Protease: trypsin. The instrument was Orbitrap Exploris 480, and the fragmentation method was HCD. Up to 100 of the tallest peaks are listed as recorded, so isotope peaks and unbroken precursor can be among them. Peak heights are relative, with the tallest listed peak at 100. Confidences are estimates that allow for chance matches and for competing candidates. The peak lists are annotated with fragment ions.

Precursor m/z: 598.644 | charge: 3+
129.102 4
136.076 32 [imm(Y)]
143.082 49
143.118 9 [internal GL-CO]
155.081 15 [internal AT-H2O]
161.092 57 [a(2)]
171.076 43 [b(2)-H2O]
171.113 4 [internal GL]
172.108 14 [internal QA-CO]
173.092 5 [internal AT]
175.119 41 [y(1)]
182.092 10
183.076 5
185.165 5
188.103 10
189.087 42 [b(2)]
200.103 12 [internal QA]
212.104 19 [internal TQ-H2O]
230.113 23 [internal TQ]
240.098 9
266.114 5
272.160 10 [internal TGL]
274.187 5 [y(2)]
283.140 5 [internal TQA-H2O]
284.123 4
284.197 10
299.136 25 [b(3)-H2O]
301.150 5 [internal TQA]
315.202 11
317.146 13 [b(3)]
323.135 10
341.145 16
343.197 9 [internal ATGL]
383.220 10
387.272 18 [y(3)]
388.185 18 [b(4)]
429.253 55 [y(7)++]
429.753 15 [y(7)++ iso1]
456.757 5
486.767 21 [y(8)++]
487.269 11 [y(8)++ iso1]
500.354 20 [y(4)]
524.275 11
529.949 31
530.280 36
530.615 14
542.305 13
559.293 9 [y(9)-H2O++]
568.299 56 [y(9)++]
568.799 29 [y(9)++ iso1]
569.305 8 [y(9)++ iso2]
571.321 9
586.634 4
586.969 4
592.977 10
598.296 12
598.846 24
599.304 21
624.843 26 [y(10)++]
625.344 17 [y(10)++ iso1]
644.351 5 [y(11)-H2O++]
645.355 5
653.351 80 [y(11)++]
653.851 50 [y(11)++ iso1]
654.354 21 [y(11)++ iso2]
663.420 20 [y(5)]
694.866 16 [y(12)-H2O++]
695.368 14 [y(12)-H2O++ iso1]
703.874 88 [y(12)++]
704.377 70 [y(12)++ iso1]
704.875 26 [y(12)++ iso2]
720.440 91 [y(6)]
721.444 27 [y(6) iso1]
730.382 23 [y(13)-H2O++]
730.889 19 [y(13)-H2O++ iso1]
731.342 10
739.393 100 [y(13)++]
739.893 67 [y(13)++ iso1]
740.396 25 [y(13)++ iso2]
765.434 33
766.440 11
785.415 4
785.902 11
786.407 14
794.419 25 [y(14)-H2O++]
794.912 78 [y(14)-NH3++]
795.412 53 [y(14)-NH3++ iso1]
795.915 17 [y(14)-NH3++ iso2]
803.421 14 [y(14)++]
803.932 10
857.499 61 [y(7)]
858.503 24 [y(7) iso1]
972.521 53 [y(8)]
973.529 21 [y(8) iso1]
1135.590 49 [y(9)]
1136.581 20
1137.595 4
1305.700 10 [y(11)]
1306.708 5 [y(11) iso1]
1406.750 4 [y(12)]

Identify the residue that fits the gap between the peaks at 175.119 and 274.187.
Gap of 99.068 observed, consistent with residue mass 99.068 for valine (V).

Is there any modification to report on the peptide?
No reportable modification.

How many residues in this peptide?
16 residues in total.

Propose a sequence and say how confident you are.
STQATGLYDHGYLLVR
Match confidence: near certain, 99%